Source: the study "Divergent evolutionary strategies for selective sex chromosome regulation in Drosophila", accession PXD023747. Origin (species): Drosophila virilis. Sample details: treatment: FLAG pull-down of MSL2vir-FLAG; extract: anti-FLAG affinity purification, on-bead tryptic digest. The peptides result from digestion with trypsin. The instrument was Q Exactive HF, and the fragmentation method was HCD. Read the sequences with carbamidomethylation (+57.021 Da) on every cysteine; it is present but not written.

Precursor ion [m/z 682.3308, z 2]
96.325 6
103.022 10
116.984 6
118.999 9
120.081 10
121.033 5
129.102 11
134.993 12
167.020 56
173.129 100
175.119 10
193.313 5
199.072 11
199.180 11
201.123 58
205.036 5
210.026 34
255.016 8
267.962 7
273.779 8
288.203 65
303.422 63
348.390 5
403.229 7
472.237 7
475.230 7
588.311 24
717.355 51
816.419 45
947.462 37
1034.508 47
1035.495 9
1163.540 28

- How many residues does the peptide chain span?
  Residue count: 12.

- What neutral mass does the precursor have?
  Applying (m/z − 1.00728) × 2 yields 1362.647 Da.

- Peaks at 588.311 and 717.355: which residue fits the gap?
  The residue mass of glutamate (E) is 129.043, which matches the gap of 129.044.

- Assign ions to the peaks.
  175.119 = y1 +R, 288.203 = y2 +I, 403.229 = y3 +D, 588.311 = y5 +NA, 717.355 = y6 +E, 816.419 = y7 +V, 947.462 = y8 +M, 1163.540 = y10 +ES, 201.123 = b2 +SL, 173.129 = a2

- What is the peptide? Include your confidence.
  {"SLESMVENADIR": "very strong"}

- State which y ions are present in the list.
  y1, y2, y3, y5, y6, y7, y8 and y10.

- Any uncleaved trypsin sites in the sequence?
  No missed cleavages.